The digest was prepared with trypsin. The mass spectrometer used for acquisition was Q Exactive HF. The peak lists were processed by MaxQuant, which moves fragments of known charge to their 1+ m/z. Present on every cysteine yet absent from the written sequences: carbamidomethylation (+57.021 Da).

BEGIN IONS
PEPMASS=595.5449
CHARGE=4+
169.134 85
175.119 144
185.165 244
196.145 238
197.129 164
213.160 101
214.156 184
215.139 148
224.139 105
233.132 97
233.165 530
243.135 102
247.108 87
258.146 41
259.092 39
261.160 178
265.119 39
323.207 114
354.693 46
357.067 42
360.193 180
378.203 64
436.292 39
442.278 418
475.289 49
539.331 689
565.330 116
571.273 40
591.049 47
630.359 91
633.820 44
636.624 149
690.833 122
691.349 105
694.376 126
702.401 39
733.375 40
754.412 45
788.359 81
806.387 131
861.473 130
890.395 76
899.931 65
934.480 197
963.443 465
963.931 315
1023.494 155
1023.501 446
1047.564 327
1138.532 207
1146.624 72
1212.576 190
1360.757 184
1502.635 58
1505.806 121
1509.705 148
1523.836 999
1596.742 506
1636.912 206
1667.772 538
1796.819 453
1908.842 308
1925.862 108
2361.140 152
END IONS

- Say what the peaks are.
  175.119 is y1, 354.693 is y5^2, 1023.501 is y7, 1138.532 is y8, 633.820 is y9^2, 690.833 is y10^2, 1509.705 is y11, 1596.742 is y12, 1667.772 is y13, 1796.819 is y14, 1925.862 is y15, 963.443 is y15^2, 691.349 is y5-NH3, 890.395 is y14-NH3^2, 1908.842 is y15-NH3, 224.139 is b2-H2O, 323.207 is b3-H2O, 436.292 is b4-H2O, 565.330 is b5-H2O, 694.376 is b6-H2O, 214.156 is a2, 591.049 is parent-H2O^4

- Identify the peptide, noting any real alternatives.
  QIVIEEASENKDWETFRER
Assignment confidence: 99%

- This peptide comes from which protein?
  Cofilin (VDGE_08897, A0A444S5C8), residues 72 to 90; it is shared, with other genes numbering 1.

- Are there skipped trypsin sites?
  2 found, after K11 and R17.

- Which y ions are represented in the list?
  y1, y5, y7, y8, y9, y10, y11, y12, y13, y14 and y15.